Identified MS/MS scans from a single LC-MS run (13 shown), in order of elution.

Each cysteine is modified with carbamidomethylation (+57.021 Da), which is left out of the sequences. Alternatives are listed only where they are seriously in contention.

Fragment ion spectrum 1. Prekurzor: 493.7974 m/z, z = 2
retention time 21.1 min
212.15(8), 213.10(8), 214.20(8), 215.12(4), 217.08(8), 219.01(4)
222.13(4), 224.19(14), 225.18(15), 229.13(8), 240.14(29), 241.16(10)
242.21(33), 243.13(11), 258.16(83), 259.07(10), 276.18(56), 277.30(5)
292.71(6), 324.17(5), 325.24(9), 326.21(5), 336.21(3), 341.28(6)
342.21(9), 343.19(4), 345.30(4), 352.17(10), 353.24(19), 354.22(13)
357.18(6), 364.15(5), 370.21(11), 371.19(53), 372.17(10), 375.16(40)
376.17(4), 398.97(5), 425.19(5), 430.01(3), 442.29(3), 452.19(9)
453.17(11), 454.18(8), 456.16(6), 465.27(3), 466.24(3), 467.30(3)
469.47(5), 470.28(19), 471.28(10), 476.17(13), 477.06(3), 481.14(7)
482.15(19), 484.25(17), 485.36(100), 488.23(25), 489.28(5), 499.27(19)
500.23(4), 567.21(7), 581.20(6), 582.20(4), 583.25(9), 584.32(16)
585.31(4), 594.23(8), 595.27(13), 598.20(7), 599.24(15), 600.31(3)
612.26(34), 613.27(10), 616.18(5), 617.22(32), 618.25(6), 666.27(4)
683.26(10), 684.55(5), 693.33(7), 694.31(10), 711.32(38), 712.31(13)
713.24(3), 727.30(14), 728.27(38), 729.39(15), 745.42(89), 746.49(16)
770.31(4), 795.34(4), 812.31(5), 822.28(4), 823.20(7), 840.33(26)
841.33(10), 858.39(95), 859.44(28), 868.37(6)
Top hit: KLQEIVEK (0.99)
Matched peaks: y2 276.18, y3 375.16, y4 488.23, y5 617.22, y6 745.42, y7 858.39, b2 242.21, b3 370.21, b4 499.27, b5 612.26, b6 711.32, b7 840.33, y3-H2O 357.18, y4-H2O 470.28, y5-H2O 599.24, y6-H2O 727.30, b2-H2O 224.19, b2-NH3 225.18, b3-H2O 352.17, b3-NH3 353.24, b4-H2O 481.14, b4-NH3 482.15, b5-H2O 594.23, b5-NH3 595.27, b6-H2O 693.33, b6-NH3 694.31, a2 214.20, a3 342.21, y3 M+1 376.17, y4 M+1 489.28, b4 M+1 500.23, b5 M+1 613.27, y5 M+1 618.25, b6 M+1 712.31, y6 M+1 746.49, b7 M+1 841.33, y7 M+1 859.44

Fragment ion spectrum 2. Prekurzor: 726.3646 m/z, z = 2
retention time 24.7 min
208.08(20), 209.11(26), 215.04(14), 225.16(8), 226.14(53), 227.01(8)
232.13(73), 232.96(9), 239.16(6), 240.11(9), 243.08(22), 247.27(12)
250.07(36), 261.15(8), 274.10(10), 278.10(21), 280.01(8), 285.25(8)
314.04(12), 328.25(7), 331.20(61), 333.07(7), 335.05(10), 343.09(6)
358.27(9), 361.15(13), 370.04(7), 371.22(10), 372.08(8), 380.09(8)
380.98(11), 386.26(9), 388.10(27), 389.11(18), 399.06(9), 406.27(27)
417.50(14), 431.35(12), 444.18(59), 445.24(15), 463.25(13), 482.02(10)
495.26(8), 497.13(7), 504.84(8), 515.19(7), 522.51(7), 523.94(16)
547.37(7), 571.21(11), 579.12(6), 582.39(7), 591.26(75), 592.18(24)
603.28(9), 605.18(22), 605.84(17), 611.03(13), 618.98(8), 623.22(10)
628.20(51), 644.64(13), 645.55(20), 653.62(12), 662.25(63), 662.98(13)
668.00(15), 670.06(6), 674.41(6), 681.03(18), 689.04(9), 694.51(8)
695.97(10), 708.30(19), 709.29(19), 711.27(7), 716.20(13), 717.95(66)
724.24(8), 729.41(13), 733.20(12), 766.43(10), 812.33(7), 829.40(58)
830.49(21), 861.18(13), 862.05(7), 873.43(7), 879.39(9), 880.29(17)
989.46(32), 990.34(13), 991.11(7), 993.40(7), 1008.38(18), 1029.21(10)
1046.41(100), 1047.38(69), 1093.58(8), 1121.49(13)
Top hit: KNYGCTHFIVGR (0.99)
Matched peaks: y2 232.13, y3 331.20, y4 444.18, y5 591.26, y7 829.40, y8 989.46, y8(2+) 495.26, y9 1046.41, y9(2+) 523.94, y11(2+) 662.25, b2 243.08, b4 463.25, b5 623.22, b6 724.24, b8 1008.38, b9 1121.49, y6-NH3 711.27, y7-NH3 812.33, b2-H2O 225.16, b2-NH3 226.14, b3-H2O 388.10, b5-H2O 605.18, a2 or y2-NH3 215.04, b3 or y7-H2O(2+) 406.27, y5 M+1 592.18, y7 M+1 830.49, y9 M+1 1047.38

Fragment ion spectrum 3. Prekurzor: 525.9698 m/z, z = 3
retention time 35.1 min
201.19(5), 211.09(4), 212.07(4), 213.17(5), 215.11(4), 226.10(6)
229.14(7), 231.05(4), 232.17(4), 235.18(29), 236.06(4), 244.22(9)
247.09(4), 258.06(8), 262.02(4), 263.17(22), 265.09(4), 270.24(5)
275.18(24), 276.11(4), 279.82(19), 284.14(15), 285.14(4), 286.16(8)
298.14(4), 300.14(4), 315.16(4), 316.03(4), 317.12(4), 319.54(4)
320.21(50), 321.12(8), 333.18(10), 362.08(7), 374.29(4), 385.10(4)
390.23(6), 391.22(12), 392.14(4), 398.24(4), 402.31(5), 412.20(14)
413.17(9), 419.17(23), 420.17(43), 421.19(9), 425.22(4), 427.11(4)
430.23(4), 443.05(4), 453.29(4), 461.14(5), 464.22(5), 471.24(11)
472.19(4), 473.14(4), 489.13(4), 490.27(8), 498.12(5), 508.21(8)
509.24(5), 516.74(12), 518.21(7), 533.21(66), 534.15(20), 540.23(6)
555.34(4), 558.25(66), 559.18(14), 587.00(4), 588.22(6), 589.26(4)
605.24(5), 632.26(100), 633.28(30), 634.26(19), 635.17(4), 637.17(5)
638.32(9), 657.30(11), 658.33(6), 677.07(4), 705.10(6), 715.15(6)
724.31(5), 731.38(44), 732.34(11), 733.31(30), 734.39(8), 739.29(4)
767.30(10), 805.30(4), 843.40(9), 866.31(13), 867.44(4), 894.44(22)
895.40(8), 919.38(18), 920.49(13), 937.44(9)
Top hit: KGTALYVWVPADKK (0.99)
Matched peaks: y2 275.18, y3 390.23, y4 461.14, y5 558.25, y5(2+) 279.82, y6 657.30, y7 843.40, y13(2+) 724.31, b5 471.24, b7 733.31, b8 919.38, y2-NH3 258.06, y5-H2O 540.23, b5 M+1 472.19, y5 M+1 559.18, y6 M+1 658.33, b7 M+1 734.39, b8 M+1 920.49

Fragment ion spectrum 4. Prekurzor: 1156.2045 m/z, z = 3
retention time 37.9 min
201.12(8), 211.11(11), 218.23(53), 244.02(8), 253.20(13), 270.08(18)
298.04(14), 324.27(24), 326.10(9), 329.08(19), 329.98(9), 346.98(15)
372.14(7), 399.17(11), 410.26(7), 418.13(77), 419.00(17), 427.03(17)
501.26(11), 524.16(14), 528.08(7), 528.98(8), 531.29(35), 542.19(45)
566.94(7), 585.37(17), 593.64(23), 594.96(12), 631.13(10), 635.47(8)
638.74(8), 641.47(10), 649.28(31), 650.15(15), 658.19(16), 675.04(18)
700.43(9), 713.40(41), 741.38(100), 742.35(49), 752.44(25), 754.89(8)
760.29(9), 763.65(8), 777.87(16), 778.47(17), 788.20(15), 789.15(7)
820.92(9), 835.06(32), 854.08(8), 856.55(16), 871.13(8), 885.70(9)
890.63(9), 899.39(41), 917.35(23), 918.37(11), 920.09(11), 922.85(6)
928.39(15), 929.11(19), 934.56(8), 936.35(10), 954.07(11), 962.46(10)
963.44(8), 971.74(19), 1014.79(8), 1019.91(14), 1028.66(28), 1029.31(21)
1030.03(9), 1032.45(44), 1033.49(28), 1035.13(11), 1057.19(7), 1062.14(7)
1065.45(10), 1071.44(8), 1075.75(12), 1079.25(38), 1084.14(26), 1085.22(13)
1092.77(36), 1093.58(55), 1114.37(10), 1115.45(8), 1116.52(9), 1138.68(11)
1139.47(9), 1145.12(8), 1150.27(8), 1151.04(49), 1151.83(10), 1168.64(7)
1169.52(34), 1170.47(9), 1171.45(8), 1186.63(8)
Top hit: IREEFLEDHQQENEGSNEPAEEDPLIAEAK (0.99)
Matched peaks: y2 218.23, y4 418.13, y5 531.29, y7 741.38, y8 856.55, y10 1114.37, b2 270.08, b3 399.17, b7 917.35, b8 1032.45, b9 1169.52, b9(2+) 585.37, b10(2+) 649.28, b11(2+) 713.40, b12(2+) 777.87, b15(2+) 928.39, b17(2+) 1028.66, b18(2+) 1092.77, y2-NH3 201.12, b13(2+) or y16(2+) 835.06, b14(2+) or b7-H2O 899.39, prec-H2O(3+) 1150.27, y4 M+1 419.00, y7 M+1 742.35, b7 M+1 918.37, b8 M+1 1033.49, y10 M+1 1115.45, b9 M+1 1170.47

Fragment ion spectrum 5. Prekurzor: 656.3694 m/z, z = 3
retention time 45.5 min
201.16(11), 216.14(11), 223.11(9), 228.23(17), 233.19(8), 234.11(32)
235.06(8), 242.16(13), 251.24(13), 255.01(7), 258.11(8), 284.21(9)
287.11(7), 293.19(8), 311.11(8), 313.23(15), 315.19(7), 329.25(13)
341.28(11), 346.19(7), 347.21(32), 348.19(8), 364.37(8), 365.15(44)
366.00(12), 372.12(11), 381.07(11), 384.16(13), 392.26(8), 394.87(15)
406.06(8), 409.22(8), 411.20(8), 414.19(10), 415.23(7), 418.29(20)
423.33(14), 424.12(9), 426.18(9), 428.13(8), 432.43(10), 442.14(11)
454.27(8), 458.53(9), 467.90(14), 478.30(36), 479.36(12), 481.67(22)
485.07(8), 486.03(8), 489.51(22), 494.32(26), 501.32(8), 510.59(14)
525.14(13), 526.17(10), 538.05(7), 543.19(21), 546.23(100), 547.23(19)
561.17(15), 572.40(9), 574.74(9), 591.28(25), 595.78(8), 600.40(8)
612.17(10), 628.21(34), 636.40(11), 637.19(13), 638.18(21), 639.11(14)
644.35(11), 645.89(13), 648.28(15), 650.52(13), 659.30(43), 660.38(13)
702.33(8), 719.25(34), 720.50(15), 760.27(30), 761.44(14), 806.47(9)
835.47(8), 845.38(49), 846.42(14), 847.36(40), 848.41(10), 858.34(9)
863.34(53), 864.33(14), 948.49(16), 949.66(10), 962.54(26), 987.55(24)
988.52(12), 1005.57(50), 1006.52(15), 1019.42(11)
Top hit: NIHILGASGVGTSTLGAALSK (0.99)
Matched peaks: y2 234.11, y3 347.21, y4 418.29, y6 546.23, y7 659.30, y8 760.27, y9 847.36, y10 948.49, y11 1005.57, b2 228.23, b3 365.15, b4 478.30, b5 591.28, b6 648.28, b7 719.25, b8 806.47, b9 863.34, b9(2+) 432.43, b10 962.54, b10(2+) 481.67, b11 1019.42, b11(2+) 510.59, b9-H2O 845.38, prec-H2O(3+) 650.52, b3 M+1 366.00, b4 M+1 479.36, y6 M+1 547.23, y8 M+1 761.44, b9-H2O M+1 846.42, y9 M+1 848.41, b9 M+1 864.33, y10 M+1 949.66, y11 M+1 1006.52

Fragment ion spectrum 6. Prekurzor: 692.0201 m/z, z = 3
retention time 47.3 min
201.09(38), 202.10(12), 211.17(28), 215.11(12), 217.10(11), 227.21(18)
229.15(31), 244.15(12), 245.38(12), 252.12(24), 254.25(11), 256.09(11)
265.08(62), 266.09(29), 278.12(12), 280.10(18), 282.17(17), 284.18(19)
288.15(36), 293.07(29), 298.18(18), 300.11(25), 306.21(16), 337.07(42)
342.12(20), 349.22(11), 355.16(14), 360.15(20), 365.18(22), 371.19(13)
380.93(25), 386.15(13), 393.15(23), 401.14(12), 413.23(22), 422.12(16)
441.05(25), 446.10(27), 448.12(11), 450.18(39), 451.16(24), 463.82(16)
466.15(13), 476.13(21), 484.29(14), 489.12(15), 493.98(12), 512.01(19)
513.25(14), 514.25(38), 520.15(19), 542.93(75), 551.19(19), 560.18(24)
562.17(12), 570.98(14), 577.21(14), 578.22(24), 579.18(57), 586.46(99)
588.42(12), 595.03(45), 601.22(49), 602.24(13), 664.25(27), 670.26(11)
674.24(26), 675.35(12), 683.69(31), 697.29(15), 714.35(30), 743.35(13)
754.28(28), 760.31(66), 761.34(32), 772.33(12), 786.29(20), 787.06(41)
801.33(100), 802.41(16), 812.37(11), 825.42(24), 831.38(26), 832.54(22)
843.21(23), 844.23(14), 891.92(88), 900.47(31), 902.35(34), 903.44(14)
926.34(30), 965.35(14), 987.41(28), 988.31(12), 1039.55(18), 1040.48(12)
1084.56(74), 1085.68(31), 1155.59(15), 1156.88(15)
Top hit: YEPLSQGFLHAAPPDIYR (0.99)
Matched peaks: y6 760.31, y7 831.38, y8 902.35, y9 1039.55, y9(2+) 520.15, y14(2+) 786.29, y15(2+) 843.21, y16(2+) 891.92, y16(3+) 595.03, b2 293.07, b15(2+) 812.37, a2 265.08, y6-NH3 or y13(2+) 743.35, y6 M+1 761.34, y8 M+1 903.44, y9 M+1 1040.48

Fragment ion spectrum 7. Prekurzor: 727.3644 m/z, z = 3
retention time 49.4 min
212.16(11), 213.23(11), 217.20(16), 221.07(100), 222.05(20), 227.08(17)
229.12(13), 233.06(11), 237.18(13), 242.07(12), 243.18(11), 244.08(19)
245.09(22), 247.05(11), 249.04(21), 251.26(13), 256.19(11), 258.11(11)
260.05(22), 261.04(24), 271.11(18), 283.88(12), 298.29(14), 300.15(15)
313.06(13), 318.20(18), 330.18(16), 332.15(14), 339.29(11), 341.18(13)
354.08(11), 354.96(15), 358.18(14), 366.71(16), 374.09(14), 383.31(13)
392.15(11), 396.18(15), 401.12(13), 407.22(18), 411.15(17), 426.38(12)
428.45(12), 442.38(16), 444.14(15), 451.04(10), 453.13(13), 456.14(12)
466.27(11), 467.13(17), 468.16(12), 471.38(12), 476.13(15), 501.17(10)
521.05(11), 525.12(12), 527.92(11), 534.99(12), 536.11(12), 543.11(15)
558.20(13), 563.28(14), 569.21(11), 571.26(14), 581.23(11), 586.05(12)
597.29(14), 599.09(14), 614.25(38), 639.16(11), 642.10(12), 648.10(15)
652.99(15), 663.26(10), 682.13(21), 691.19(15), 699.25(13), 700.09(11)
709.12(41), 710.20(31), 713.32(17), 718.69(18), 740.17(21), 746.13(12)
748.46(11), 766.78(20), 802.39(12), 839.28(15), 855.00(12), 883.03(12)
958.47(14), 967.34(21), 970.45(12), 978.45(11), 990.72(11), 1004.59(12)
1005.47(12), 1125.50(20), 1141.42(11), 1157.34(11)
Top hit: TFSNQADGFAHGEGAGILFLK (0.99)
Matched peaks: y2 260.05, y3 407.22, y10 1004.59, y11(2+) 571.26, y14(2+) 709.12, b2 249.04, a2 221.07

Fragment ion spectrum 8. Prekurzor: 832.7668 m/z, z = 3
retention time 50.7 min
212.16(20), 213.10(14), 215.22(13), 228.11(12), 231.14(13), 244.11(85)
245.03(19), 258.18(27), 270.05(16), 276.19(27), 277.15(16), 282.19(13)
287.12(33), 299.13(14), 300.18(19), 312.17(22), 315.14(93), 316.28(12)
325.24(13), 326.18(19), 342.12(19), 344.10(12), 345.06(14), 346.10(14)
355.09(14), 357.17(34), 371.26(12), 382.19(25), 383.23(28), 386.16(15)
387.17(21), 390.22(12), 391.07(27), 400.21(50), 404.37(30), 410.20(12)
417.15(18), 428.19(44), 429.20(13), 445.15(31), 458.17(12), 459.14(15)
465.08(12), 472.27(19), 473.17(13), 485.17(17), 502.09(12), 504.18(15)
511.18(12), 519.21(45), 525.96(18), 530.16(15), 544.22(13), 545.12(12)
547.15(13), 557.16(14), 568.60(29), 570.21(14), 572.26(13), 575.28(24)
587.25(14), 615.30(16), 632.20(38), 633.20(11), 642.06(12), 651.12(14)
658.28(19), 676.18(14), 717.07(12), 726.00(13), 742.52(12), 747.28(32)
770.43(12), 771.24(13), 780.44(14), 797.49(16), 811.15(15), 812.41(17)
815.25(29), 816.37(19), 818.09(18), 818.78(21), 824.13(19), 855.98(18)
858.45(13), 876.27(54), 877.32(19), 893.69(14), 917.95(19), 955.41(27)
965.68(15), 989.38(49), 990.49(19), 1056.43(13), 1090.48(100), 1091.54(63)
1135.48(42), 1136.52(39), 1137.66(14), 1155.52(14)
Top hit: KVQTITVGTGTQFPNICFIDEK (0.98)
Matched peaks: y2 276.19, y3 391.07, y4 504.18, y5 651.12, y6 811.15, y9 1135.48, b2 228.11, b5 570.21, b7 770.43

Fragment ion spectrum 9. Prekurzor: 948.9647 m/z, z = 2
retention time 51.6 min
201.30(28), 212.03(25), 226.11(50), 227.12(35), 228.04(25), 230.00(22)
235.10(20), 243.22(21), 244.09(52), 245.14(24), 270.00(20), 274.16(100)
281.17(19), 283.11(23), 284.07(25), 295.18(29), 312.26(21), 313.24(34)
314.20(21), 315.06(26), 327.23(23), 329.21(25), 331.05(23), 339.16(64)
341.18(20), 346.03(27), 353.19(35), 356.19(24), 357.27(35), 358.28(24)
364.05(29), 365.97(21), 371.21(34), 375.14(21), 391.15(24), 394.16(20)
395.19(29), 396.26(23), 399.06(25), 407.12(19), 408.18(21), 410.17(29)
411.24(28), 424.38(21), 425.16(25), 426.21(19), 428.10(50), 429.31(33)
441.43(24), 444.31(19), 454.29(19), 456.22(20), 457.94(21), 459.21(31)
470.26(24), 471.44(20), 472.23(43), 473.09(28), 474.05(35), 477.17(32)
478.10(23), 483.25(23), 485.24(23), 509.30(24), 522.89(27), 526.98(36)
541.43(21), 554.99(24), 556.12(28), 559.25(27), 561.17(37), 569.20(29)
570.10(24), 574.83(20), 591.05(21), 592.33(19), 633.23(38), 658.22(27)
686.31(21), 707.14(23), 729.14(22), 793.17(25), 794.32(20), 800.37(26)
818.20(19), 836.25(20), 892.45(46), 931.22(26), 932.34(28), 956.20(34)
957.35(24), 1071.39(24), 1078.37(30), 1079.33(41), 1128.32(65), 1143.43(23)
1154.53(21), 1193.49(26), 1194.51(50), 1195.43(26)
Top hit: GVSLLGIDSVYCPM[Oxidation]DVR (0.90)
Matched peaks: y2 274.16, y5 633.23, y6 793.17, y7 956.20, b3 244.09, b4 357.27, b5 470.26, b3-H2O 226.11, b4-H2O 339.16, b6-H2O 509.30, a4 329.21, y7 M+1 957.35

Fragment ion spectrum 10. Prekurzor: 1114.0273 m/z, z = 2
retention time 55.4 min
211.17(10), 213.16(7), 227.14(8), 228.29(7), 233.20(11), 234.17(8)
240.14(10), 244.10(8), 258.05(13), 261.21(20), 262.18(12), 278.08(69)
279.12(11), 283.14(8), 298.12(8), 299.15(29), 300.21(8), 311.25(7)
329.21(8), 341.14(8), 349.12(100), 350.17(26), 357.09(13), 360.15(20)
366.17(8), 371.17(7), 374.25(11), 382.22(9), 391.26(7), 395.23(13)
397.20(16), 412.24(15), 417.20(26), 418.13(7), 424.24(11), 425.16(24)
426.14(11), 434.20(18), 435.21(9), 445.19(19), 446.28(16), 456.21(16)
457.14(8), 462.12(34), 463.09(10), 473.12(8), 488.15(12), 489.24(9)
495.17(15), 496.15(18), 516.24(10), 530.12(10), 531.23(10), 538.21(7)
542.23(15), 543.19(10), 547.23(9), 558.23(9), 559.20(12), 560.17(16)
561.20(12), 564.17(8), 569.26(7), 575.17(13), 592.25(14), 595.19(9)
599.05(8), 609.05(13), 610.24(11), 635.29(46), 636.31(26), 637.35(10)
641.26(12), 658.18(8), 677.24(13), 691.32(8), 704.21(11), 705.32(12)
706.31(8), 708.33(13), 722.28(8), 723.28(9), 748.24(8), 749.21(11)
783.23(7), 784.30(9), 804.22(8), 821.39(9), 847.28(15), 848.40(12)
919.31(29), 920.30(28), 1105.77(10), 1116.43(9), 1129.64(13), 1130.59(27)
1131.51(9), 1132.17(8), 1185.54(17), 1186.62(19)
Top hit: YNAILFVPENM[Oxidation]PFDYYSK (0.99)
Matched peaks: y3 397.20, y4 560.17, y7 919.31, b2 278.08, b3 349.12, b4 462.12, b5 575.17, b6 722.28, b7 821.39, y4-H2O 542.23, y5-NH3 658.18, y6-H2O 804.22, b4-NH3 445.19, b5-NH3 558.23, b6-NH3 705.32, a4 434.20, a5 547.23, b3 M+1 350.17, b4 M+1 463.09

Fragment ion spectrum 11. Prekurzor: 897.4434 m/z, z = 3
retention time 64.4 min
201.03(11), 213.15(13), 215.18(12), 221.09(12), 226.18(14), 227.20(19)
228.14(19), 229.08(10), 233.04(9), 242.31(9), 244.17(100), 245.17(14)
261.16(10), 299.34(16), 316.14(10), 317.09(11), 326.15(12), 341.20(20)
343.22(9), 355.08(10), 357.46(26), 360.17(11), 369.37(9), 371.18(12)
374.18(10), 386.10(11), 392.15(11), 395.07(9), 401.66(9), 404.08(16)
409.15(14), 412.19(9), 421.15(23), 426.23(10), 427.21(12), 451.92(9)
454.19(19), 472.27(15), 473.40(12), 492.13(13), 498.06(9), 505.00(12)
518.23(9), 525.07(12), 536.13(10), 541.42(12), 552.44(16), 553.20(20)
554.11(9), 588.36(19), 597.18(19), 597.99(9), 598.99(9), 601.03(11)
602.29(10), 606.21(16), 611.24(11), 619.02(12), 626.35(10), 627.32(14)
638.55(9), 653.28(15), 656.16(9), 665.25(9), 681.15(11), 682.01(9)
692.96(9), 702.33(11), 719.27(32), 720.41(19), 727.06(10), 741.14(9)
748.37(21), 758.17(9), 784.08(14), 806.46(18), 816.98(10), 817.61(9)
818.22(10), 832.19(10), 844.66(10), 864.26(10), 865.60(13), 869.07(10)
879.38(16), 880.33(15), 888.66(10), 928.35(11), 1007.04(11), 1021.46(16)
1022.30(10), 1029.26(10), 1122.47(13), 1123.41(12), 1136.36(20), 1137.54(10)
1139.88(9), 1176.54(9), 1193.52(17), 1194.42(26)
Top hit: HGLLANLSGGSDALTFDSWFEDIPK (0.99)
Matched peaks: y2 244.17, y4 472.27, y6 748.37, y8 1021.46, b4 421.15, b6 606.21, b7 719.27, b7(2+) 360.17, b8 806.46, b12 1122.47, b13 1193.52, y4-H2O 454.19, b7-NH3 702.33, b7 M+1 720.41, y8 M+1 1022.30, b12 M+1 1123.41

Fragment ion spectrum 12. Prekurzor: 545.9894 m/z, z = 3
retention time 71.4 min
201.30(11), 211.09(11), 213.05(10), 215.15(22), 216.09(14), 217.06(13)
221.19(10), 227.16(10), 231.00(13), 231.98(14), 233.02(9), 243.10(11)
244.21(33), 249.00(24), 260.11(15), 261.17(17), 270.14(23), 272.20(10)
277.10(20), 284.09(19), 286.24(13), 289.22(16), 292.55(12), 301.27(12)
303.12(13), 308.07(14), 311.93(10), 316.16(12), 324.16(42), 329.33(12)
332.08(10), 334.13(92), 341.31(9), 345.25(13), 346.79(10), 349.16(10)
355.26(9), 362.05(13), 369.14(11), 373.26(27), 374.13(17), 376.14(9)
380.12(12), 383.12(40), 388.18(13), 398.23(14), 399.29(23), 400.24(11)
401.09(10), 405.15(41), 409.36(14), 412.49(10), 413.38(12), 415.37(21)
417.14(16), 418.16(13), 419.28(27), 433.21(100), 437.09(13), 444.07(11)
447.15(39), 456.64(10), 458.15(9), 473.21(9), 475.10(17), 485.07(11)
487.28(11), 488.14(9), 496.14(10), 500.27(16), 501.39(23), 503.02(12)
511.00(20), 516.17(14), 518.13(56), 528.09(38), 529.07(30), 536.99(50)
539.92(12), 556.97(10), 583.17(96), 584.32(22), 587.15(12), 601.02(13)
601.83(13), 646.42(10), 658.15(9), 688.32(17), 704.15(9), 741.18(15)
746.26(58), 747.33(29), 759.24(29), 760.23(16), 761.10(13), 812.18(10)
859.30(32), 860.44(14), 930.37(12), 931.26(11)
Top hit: TIGWFTAIYPLLIK (0.99)
Matched peaks: y2 260.11, y5 583.17, y6 746.26, y7 859.30, y8 930.37, y9(2+) 516.17, b4 458.15, b9-H2O(2+) 518.13, y5 M+1 584.32, y6 M+1 747.33, y7 M+1 860.44

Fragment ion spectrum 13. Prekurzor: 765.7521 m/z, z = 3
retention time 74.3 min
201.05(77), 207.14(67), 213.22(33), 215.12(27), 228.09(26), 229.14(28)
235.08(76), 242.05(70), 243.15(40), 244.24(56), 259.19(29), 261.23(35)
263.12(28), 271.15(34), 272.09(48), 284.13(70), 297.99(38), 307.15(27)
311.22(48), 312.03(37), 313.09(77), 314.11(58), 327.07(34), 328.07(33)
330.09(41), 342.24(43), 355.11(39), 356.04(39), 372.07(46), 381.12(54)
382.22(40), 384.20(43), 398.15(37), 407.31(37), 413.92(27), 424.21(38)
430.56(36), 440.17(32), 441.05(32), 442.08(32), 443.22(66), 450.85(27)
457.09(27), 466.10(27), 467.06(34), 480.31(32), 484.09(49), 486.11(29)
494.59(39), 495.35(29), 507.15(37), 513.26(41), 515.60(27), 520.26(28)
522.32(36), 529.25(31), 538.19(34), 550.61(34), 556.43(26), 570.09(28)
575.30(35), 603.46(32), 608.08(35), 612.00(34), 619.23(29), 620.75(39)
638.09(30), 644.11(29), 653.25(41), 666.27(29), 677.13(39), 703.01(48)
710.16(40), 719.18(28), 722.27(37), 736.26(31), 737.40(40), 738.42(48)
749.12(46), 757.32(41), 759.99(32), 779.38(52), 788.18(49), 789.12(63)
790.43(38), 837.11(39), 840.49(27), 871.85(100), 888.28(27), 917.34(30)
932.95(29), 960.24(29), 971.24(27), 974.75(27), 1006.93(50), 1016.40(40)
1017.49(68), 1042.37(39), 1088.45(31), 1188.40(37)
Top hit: IGIAAQALGIAEAALEHAVDYAK (0.90)
Matched peaks: y3 381.12, y6 666.27, y15(2+) 779.38, y15(3+) 520.26, y19(2+) 971.24, y20(2+) 1006.93, b3 284.13, b4 355.11, b8 738.42, prec-H2O(3+) 759.99

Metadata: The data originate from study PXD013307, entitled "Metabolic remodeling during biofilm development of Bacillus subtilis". Taxonomy: Bacillus subtilis subsp. subtilis NCIB 3610 = ATCC 6051 = DSM 10. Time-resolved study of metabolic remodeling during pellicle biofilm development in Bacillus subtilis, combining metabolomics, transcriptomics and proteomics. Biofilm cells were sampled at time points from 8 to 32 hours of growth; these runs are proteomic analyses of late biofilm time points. The sample: strain: NCIB 3610; material: pellicle biofilm cells; time: 32 h. Protein cleavage by trypsin. The spectra were recorded with HCD fragmentation. Low-resolution MS/MS; allow 0.5 m/z on fragment masses.